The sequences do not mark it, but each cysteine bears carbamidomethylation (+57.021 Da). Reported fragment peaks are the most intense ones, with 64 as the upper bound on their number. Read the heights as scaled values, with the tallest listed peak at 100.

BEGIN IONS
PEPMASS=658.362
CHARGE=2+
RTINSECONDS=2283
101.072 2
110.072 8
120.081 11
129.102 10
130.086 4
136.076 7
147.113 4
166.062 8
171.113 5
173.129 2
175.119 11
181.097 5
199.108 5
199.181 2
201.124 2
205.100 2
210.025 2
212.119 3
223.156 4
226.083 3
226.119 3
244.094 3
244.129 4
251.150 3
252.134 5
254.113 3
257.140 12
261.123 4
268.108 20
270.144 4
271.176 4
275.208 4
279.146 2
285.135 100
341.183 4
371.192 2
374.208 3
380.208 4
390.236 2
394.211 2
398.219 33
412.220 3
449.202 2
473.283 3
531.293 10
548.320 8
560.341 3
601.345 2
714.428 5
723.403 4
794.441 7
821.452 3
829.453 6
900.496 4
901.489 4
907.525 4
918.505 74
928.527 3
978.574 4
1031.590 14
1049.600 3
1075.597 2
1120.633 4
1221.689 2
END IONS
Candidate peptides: {"FHIPSSVPYIR": "99%"}
PTMs: none
Molecular formula: C63H94N16O15
Calculated monoisotopic mass: 1314.7085 Da
Intensity explained: 65%
Cleavages seen: 5 of 10
Protein match: Angiotensin-converting enzyme (ACE, P12821)
Location: 1117-1127
Organism: Homo sapiens
Order not fixed by the main ion series: F1-H2, S5-V7, P8-I10
Marked peaks: 110.072 (Imm-H); 120.081 (Imm-F); 136.076 (Imm-Y); 175.119 (y1+); 223.156 (internal HI-CO); 251.150 (internal HI); 257.140 (a2+); 261.123 (internal PY); 271.176 (y2-NH3+); 285.135 (b2+); 371.192 (internal PSSV); 374.208 (internal PYI); 380.208 (b3-H2O+); 398.219 (b3+); 531.293 (y4-NH3+); 548.320 (y4+); 821.452 (y7+); 900.496 (y8-H2O+); 918.505 (y8+); 1031.590 (y9+)

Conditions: organism=Homo sapiens. Conditions of this sample: material: ejaculated spermatozoa. Enzyme used for proteolysis: trypsin. For these spectra the fragmentation method was HCD.